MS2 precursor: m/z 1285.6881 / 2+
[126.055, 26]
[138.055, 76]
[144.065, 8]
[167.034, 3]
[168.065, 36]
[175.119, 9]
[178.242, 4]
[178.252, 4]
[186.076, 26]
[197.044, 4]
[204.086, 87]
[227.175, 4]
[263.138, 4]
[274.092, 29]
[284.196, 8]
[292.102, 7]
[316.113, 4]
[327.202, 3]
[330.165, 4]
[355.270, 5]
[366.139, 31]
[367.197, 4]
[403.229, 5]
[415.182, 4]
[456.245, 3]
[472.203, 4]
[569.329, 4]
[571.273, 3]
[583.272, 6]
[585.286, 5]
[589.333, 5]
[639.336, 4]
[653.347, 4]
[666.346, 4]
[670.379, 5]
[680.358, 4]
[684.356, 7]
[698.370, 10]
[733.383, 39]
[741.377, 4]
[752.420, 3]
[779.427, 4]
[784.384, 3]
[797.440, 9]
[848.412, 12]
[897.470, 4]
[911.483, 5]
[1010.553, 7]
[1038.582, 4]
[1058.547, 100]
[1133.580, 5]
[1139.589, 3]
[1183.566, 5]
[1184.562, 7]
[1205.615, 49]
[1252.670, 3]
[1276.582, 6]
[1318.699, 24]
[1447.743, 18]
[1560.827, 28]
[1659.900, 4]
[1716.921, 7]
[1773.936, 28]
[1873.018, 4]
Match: LLGVGEEVGGVLELFPIN(+0.98)GSSVVER
Confidence in the match: 0.99
Modifications: deamidation on N18 | Molecular formula: C115H188N28O38 | Bond coverage: 17 of 24 | Source protein: Coiled-coil domain-containing protein 80 (CCDC80, Q76M96) | Position in protein: 818-842 | Neutral mass: 2569.362 Da
What each peak is: 175.12 -> y1; 227.18 -> b2; 284.20 -> b3; 316.11 -> int(GEE); 327.20 -> int(LGVG); 403.23 -> y3; 415.18 -> int(VGEE); 569.33 -> b6; 589.33 -> y5; 670.38 -> a7; 680.36 -> b7-H2O; 698.37 -> b7; 733.38 -> y7; 779.43 -> b8-H2O; 797.44 -> b8; 848.41 -> y8; 911.48 -> b10; 1010.55 -> b11; 1058.55 -> y10; 1205.62 -> y11; 1252.67 -> b13; 1318.70 -> y12; 1447.74 -> y13; 1560.83 -> y14; 1659.90 -> y15; 1716.92 -> y16; 1773.94 -> y17; 1873.02 -> y18

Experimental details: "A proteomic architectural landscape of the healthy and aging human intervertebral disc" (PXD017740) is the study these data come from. The analysed material came from Homo sapiens. Sample details: material: intervertebral disc; extract: 4M guanidine hydrochloride extract, tryptic peptides; fraction: high pH reversed-phase fraction 2. Digestion protease: trypsin. Peptides were fragmented with HCD and the spectra were recorded on Orbitrap Fusion Lumos.